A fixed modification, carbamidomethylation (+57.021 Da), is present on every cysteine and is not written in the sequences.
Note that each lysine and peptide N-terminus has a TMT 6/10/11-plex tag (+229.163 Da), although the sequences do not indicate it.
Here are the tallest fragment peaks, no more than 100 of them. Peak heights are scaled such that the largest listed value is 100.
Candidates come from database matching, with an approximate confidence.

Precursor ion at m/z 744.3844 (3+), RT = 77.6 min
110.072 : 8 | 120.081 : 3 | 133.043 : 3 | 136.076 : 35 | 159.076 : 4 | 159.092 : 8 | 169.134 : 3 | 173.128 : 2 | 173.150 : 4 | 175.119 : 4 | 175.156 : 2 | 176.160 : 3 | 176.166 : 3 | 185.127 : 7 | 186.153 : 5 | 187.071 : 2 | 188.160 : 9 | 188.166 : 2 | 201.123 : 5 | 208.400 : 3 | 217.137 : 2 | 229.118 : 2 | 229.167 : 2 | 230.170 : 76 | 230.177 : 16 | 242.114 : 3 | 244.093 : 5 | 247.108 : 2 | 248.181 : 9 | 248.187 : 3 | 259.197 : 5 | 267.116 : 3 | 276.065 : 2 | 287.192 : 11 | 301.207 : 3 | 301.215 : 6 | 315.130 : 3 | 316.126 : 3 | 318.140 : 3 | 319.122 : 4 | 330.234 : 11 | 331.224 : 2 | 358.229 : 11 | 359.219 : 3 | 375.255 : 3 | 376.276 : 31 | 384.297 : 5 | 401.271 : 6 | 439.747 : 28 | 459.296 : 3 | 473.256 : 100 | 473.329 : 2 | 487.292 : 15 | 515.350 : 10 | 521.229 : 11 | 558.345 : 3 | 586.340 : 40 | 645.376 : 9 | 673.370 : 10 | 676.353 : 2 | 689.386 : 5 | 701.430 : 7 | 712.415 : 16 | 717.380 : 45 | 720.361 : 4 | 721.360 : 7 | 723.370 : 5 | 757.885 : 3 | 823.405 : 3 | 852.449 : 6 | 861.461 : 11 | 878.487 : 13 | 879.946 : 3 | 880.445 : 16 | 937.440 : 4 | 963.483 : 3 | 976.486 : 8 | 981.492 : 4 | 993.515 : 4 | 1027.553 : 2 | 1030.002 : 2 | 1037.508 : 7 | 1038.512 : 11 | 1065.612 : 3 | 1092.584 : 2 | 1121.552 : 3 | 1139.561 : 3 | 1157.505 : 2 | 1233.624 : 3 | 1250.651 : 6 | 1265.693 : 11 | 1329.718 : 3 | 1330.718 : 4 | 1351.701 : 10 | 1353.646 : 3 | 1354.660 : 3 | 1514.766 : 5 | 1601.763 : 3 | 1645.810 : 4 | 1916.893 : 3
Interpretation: GADIMYTGTVDCWRK
Match confidence: near certain, 99%
Modified residues: only the fixed ones | Molecular formula: C92[13C]8H157N23[15N]2O28S2 | Theoretical neutral mass: 2230.1280 Da | Precursor mass error: +1.5 ppm | Bond coverage: 12 of 14 | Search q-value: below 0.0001
Ions assigned: 473.256 (b3); 230.170 (intact tag); 717.380 (b5); 586.340 (b4); 136.076 (Imm-Y); 376.276 (y1); 439.747 (y4++); 880.445 (b6); 878.487 (y4); 287.192 (b1); 330.234 (a2); 358.229 (b2); 861.461 (y4-NH3); 1038.512 (b8); 515.350 (y2-NH3); 1351.701 (y9); 976.486 (y5-NH3); 159.092 (Imm-W); 701.430 (y3-NH3); 1250.651 (y8); 852.449 (a6); 689.386 (a5); 1514.766 (y10); 259.197 (a1); 201.123 (int TV); 993.515 (y5); 981.492 (b7); 159.076 (int TG); 1645.810 (y11); 757.885 (y10++); 1121.552 (b9-H2O); 1233.624 (y8-NH3); 879.946 (y12++); 558.345 (a4); 133.043 (Imm-C(cam)); 1354.660 (b11 iso1); 823.405 (y11++); 963.483 (b7-H2O); 1353.646 (b11); 1139.561 (b9); 229.118 (int DI); 1092.584 (y6); 676.353 (y9++); 276.065 (int DC); 187.071 (int AD); 173.128 (int TV-CO)

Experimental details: The origin of the sample is Homo sapiens. Conditions of this sample: run type: fraction series; material: cells; fraction: 6. The proteins had been digested by trypsin. Fragmentation was carried out by HCD, with Q Exactive HF as the instrument.